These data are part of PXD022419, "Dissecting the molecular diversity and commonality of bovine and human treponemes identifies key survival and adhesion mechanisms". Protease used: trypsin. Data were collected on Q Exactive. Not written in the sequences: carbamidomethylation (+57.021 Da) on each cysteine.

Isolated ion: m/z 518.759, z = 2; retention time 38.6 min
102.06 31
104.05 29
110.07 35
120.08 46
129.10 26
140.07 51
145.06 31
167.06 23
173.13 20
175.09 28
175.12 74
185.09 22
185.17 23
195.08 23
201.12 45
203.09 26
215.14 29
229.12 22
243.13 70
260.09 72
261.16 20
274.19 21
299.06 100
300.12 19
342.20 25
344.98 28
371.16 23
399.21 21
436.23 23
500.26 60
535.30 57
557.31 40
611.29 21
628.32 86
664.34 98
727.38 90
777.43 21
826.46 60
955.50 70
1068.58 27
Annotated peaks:
- 175.12: y1 +R
- 436.23: y3 +FN
- 535.30: y4 +V
- 664.34: y5 +E
- 777.43: y6 +I
- 145.06: b2 +SG
- 260.09: b3 +D
- 342.20: internal IEV
- 102.06: immonium E
- 120.08: immonium F
Top candidate: SGDIEVFNR - confident
Modifications: none
Intensity explained: 29%
Bonds covered: 6 of 8
Likely co-fragmented peptide: ETSAVLEVVQTSHR [z=3] - y3 399.21, y4 500.26, y5 628.32, y6 727.38, y7 826.46, y8 955.50, y9 1068.58